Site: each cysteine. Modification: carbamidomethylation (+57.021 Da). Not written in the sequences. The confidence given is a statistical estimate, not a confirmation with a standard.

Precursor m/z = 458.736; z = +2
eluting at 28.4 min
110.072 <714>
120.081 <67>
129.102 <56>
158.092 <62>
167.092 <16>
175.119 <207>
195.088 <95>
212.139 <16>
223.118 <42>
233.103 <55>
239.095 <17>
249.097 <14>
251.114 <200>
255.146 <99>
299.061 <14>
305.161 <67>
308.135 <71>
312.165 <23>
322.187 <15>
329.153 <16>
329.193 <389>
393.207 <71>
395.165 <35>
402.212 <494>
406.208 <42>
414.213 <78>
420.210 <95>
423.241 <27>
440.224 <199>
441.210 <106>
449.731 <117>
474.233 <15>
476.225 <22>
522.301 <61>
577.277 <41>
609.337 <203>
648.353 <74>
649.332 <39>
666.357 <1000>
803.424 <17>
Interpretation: [+42.0106]-AHGSVTFR (high)
Modifications: acetylation on the N-terminus
Share of listed intensity explained: 77%
Backbone bonds with an ion: 6 of 7
Protein: Zinc finger protein 14 homolog (ZFP14, Q9HCL3)
Protein positions: 2-9
Protein's organism: Homo sapiens
Order not fixed by the main ion series: V5-T6
Annotation: imm(H) = 110.072 | imm(F) = 120.081 | y1-NH3 = 158.092 | HG-CO internal = 167.092 | y1 = 175.119 | HG internal = 195.088 | a2 = 223.118 | b2-H2O = 233.103 | b2 = 251.114 | y2-NH3 = 305.161 | b3 = 308.135 | y2 = 322.187 | y7-H2O²⁺ = 393.207 | b4 = 395.165 | y7²⁺ = 402.212 | y3-NH3 = 406.208 | precursor-H2O²⁺ = 449.731 | b5-H2O = 476.225 | y4 = 522.301 | b6-H2O = 577.277 | y5 = 609.337 | y6-H2O = 648.353 | y6-NH3 = 649.332 | y6 = 666.357 | y7 = 803.424

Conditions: The sample is from Homo sapiens. Proteins were cut into peptides with trypsin. These are HCD spectra.